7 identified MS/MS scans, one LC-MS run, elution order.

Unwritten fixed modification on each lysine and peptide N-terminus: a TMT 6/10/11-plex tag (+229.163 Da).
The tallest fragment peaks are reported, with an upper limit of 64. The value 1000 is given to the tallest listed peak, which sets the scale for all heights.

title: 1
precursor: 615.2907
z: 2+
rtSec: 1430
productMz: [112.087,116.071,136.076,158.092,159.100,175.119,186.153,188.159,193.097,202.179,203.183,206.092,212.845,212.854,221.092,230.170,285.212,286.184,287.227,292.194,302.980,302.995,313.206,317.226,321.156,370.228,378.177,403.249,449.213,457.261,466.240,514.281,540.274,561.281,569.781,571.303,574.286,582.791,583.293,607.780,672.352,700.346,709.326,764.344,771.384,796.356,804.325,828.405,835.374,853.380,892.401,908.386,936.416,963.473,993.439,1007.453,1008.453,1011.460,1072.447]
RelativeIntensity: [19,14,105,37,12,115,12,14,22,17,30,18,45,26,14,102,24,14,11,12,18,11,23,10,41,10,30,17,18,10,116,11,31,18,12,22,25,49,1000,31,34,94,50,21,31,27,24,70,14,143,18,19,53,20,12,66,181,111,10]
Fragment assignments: 175.12: y1; 466.24: y4; 709.33: y7; 796.36: y8; 853.38: y9; 764.34: b6; 835.37: b7; 892.40: b8; 158.09: y1-NH3; 321.16: y2-NH3; 378.18: y3-NH3; 449.21: y4-NH3; 370.23: b2-CH4SO; 457.26: b3-CH4SO; 514.28: b4-CH4SO; 571.30: b5-CH4SO; 700.35: b6-CH4SO; 771.38: b7-CH4SO; 828.41: b8-CH4SO; 583.29: precursor-CH4SO(2+); 112.09: imm(R-NH3); 136.08: imm(Y); 230.17: whole tag
Peptide matches:
1) M[+15.9949]GSGGEAGYR: 0.99

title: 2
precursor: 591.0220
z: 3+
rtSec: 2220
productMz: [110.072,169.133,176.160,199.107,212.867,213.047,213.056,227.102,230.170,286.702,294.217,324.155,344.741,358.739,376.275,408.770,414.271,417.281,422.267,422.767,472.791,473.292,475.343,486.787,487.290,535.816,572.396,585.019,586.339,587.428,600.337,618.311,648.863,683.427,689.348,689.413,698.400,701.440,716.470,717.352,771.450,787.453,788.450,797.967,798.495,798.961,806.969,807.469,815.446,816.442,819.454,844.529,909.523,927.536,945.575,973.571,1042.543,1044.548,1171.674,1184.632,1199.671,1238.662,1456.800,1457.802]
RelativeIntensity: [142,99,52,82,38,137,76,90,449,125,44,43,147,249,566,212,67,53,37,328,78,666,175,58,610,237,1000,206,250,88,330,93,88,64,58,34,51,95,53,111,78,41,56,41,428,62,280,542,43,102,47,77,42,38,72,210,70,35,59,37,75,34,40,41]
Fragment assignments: 376.28: y1; 475.34: y2; 572.40: y3; 286.70: y3(2+); 701.44: y4; 798.50: y5; 927.54: y6; 1184.63: y8; 587.43: b1; 294.22: b1(2+); 716.47: b2; 358.74: b2(2+); 844.53: b3; 422.77: b3(2+); 973.57: b4; 487.29: b4(2+); 535.82: b5(2+); 1199.67: b6; 600.34: b6(2+); 648.86: b7(2+); 698.40: b8(2+); 683.43: y4-H2O; 909.52: y6-H2O; 945.58: a4; 1171.67: a6; 585.02: precursor-H2O(3+); 199.11: internal-EP-CO; 227.10: internal-EP; 324.16: internal-PEP; 230.17: whole tag
Peptide matches:
1) KEQEPEPVK: 0.99

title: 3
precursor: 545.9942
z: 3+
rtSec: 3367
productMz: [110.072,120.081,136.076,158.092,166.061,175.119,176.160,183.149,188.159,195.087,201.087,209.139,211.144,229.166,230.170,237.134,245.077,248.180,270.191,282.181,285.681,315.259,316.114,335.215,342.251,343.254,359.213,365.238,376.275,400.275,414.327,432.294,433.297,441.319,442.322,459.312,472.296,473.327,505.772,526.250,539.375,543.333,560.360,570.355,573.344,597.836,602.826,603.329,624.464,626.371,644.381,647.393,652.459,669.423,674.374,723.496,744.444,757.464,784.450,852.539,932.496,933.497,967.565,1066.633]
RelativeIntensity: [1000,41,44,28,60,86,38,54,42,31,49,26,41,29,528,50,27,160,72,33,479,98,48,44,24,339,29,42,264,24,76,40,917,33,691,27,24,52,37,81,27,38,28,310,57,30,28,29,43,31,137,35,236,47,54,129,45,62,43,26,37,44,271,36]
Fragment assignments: 376.28: y1; 433.30: y2; 570.36: y3; 285.68: y3(2+); 669.42: y4; 335.22: y4(2+); 784.45: y5; 597.84: y9(2+); 343.25: b1; 442.32: b2; 539.38: b3; 652.46: b4; 723.50: b5; 852.54: b6; 967.57: b7; 1066.63: b8; 315.26: a1; 414.33: a2; 624.46: a4; 183.15: internal-PL-CO; 195.09: internal-HG; 201.09: internal-AE; 209.14: internal-VH-CO; 211.14: internal-PL; 237.13: internal-VH; 245.08: internal-ED; 282.18: internal-PLA; 316.11: internal-AED; 526.25: internal-PLAED; 110.07: imm(H); 230.17: whole tag
Peptide matches:
1) LVPLAEDVHGK: 0.99

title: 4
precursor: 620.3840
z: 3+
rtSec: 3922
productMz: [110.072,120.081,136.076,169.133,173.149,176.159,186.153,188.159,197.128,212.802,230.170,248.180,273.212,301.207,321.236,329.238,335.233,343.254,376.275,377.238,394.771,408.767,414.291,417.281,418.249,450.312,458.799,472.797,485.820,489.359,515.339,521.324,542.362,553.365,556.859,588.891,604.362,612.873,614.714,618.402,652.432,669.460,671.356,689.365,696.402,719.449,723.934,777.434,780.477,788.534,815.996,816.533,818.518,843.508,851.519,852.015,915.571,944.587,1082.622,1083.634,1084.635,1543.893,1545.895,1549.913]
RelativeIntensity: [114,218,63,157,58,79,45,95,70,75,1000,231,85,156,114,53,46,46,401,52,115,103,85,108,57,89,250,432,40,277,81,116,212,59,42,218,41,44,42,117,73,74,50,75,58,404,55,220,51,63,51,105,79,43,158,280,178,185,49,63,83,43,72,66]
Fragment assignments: 376.28: y1; 489.36: y2; 618.40: y3; 719.45: y4; 818.52: y5; 915.57: y6; 669.46: b4; 335.23: b4(2+); 816.53: b5; 408.77: b5(2+); 944.59: b6; 472.80: b6(2+); 521.32: b7(2+); 553.37: b3-NH3; 652.43: b4-NH3; 612.87: b9-NH3(2+); 788.53: a5; 614.71: precursor-NH3(3+); 120.08: imm(F); 230.17: whole tag
Peptide matches:
1) RALVFQPVTELK: 0.99

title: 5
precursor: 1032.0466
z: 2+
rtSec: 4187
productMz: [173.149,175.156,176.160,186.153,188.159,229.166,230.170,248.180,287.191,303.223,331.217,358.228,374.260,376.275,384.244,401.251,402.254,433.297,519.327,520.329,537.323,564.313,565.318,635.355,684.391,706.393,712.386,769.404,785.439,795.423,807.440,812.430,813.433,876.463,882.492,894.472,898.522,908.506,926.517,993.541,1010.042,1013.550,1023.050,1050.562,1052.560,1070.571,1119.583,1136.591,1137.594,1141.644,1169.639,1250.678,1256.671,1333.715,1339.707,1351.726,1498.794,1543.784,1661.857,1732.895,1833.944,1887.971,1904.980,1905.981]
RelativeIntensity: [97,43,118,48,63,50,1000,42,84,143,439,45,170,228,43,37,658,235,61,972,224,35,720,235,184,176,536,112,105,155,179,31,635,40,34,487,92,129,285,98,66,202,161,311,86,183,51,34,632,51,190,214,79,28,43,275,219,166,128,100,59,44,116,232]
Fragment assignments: 376.28: y1; 433.30: y2; 520.33: y3; 635.36: y4; 706.39: y5; 807.44: y6; 894.47: y7; 993.54: y8; 1050.56: y9; 1137.59: y10; 1250.68: y11; 1351.73: y12; 1498.79: y13; 1661.86: y14; 1732.90: y15; 331.22: b1; 402.25: b2; 565.32: b3; 712.39: b4; 813.43: b5; 926.52: b6; 1013.55: b7; 1070.57: b8; 1169.64: b9; 1256.67: b10; 1543.78: b13; 876.46: y7-H2O; 1119.58: y10-H2O; 1333.72: y12-H2O; 384.24: b2-H2O; 795.42: b5-H2O; 908.51: b6-H2O; 1052.56: b8-H2O; 1339.71: b11-H2O; 303.22: a1; 374.26: a2; 537.32: a3; 684.39: a4; 785.44: a5; 898.52: a6; 1141.64: a9; 1023.05: precursor-H2O(2+); 230.17: whole tag
Peptide matches:
1) TAYFTISGVSTADSGK: 0.99

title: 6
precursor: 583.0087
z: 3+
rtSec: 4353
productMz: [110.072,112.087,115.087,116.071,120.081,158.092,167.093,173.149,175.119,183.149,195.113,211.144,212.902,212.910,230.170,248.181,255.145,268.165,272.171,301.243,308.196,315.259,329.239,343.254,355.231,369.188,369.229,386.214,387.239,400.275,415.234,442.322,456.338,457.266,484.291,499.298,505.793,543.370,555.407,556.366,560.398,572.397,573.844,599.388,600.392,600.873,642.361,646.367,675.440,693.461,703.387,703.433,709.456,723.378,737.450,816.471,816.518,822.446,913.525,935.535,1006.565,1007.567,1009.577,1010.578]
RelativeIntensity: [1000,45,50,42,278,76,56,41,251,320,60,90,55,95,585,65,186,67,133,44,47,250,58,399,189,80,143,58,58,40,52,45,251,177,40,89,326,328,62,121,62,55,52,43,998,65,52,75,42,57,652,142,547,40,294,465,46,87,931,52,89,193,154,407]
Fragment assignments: 175.12: y1; 272.17: y2; 386.21: y3; 499.30: y4; 646.37: y5; 703.39: y6; 816.47: y7; 913.53: y8; 457.27: y8(2+); 1010.58: y9; 505.79: y9(2+); 343.25: b1; 456.34: b2; 543.37: b3; 600.39: b4; 737.45: b5; 369.23: b5(2+); 158.09: y1-NH3; 255.15: y2-NH3; 369.19: y3-NH3; 315.26: a1; 572.40: a4; 709.46: a5; 183.15: internal-PL-CO; 195.11: internal-PP; 211.14: internal-PL; 268.17: internal-PLG; 308.20: internal-PPL; 415.23: internal-PLGF; 642.36: internal-PLGFLN; 110.07: imm(H); 112.09: imm(R-NH3); 120.08: imm(F); 230.17: whole tag
Peptide matches:
1) ILSGHPPLGFLNPR: 0.99

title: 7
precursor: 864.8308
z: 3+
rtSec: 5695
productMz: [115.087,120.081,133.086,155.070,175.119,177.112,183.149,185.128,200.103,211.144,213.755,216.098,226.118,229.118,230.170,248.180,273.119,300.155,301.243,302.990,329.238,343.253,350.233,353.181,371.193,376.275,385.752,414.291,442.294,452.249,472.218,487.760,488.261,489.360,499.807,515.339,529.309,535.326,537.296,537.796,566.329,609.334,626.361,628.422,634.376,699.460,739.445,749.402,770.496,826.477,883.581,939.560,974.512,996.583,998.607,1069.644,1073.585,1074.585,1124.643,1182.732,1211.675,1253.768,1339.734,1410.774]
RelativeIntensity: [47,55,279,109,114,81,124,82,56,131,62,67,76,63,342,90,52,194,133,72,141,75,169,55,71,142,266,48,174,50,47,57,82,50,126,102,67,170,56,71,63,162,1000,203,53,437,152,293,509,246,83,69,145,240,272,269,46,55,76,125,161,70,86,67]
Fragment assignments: 175.12: y1; 529.31: y5; 626.36: y6; 739.45: y7; 826.48: y8; 939.56: y9; 996.58: y10; 1124.64: y11; 1211.68: y12; 1339.73: y13; 1410.77: y14; 343.25: b1; 414.29: b2; 515.34: b3; 628.42: b4; 699.46: b5; 770.50: b6; 883.58: b7; 998.61: b8; 1069.64: b9; 1182.73: b10; 1253.77: b11; 609.33: y6-NH3; 183.15: internal-LP-CO; 185.13: internal-LA; 200.10: internal-AQ; 211.14: internal-LP; 216.10: internal-QS; 229.12: internal-LD; 273.12: internal-SQG; 300.16: internal-ALD; 353.18: internal-PPSA; 371.19: internal-AALD; 452.25: internal-PPSAV; 230.17: whole tag
Peptide matches:
1) LATLAALDALAQSQGLSLPPSAVR: 0.99

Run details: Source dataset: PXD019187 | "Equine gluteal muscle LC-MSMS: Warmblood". The specimen is from Equus caballus. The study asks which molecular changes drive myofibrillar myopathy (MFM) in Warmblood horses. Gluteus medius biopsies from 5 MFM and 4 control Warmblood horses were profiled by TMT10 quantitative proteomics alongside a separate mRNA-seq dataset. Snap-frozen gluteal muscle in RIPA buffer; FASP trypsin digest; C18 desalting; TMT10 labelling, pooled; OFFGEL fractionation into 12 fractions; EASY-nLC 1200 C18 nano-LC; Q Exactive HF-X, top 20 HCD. Digestion enzyme: trypsin.